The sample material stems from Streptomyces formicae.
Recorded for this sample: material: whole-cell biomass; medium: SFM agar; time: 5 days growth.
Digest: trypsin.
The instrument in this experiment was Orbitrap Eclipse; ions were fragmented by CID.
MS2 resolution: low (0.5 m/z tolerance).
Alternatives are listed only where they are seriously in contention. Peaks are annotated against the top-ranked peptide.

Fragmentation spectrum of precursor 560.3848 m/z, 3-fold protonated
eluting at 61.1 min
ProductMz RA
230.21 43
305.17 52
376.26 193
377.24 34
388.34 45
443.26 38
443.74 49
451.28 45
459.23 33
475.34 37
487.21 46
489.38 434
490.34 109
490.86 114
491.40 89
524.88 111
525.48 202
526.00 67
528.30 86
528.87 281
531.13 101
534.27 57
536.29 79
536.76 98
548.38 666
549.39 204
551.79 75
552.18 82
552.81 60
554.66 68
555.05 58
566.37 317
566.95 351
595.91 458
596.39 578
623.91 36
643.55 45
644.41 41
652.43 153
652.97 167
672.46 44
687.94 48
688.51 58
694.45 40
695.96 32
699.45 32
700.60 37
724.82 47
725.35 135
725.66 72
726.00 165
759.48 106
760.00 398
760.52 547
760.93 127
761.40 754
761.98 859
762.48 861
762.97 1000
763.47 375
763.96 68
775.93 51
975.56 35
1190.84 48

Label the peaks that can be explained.
451.28 y1, 548.38 y2, 490.86 y3++, 1190.84 y5, 596.39 y5++, 652.43 y6++, 376.26 b1, 489.38 b2, 699.45 b4, 566.37 b5++, 377.24 b1 iso1, 490.34 b2 iso1, 549.39 y2 iso1

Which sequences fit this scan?
(tmtpro)-AIPLK(tmtpro)PK(tmtpro) [confident]